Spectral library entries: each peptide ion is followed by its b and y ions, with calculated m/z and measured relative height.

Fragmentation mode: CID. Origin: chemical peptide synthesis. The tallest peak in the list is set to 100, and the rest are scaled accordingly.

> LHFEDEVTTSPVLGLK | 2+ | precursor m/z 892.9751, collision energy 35
251.150	6	b2
317.218	5	y3
398.219	21	b3
430.302	7	y4
458.279	1	y9²⁺
486.227	1	b8²⁺
527.261	10	b4
529.371	3	y5
572.335	1	y11²⁺
580.267	1	b10²⁺
626.424	39	y6
642.288	21	b5
678.328	2	b12²⁺
694.369	1	y13²⁺
713.456	40	y7
734.870	2	b13²⁺
763.380	5	b14²⁺
767.904	4	y14²⁺
771.331	28	b6
814.503	39	y8
819.922	9	b15²⁺
836.433	35	y15²⁺
870.399	93	b7
915.551	86	y9
971.447	19	b8
1014.619	35	y10
1072.495	20	b9
1143.662	32	y11
1159.527	21	b10
1256.579	2	b11
1258.689	40	y12
1355.648	7	b12
1387.731	33	y13
1468.732	12	b13
1525.753	4	b14
1534.800	100	y14
1638.837	6	b15

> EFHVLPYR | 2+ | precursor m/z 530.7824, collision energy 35
175.119	2	y1
257.126	1	b4²⁺
274.663	1	y4²⁺
277.118	1	b2
338.182	1	y2
362.195	1	b6²⁺
392.727	100	y6²⁺
414.177	25	b3
435.235	55	y3
466.261	25	y7²⁺
513.246	37	b4
548.319	73	y4
626.330	15	b5
647.388	45	y5
723.382	1	b6
784.446	7	y6
886.446	1	b7
931.515	1	y7

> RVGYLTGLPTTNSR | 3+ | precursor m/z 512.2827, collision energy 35
157.103	1	b3²⁺
175.119	1	y1
239.124	1	y4²⁺
256.177	1	b2
262.151	2	y2
289.648	1	y5²⁺
295.176	1	b5²⁺
313.198	1	b3
338.175	83	y6²⁺
345.700	2	b6²⁺
374.211	6	b7²⁺
376.194	2	y3
394.717	2	y7²⁺
423.227	4	y8²⁺
430.753	100	b8²⁺
473.751	1	y9²⁺
476.262	2	b4
477.242	4	y4
479.279	4	b9²⁺
529.803	3	b10²⁺
578.289	4	y5
580.327	3	b11²⁺
589.346	3	b5
637.349	2	b12²⁺
640.336	1	y12²⁺
675.342	90	y6
680.865	1	b13²⁺
690.393	4	b6
747.415	27	b7
788.426	1	y7
845.448	1	y8
860.499	37	b8
946.495	1	y9
1058.599	1	b10
1059.579	1	y10

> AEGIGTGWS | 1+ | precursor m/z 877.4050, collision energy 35
258.108	1	b3
292.129	2	y2
349.151	1	y3
371.193	2	b4
428.214	3	b5
450.198	8	y4
507.220	28	y5
529.262	10	b6
586.283	10	b7
620.304	13	y6
677.325	46	y7
772.362	100	b8
806.368	2	y8

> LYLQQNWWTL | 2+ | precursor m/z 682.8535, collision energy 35
233.150	27	y2
277.155	11	b2
390.239	8	b3
419.229	36	y3
518.297	35	b4
605.308	57	y4
646.356	100	b5
719.351	30	y5
760.399	29	b6
847.410	22	y6
946.478	46	b7
975.468	11	y7
1088.552	2	y8
1132.557	46	b8
1233.605	4	b9

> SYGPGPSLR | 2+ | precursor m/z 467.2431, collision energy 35
175.119	7	y1
236.648	1	y4²⁺
251.103	30	b2
265.158	4	y5²⁺
288.203	5	y2
308.124	29	b3
313.685	50	y6²⁺
342.195	100	y7²⁺
375.235	5	y3
405.177	2	b4
423.727	7	y8²⁺
462.198	1	b5
472.288	12	y4
529.309	16	y5
559.251	5	b6
626.362	52	y6
646.283	9	b7
683.383	96	y7
759.367	6	b8
846.447	1	y8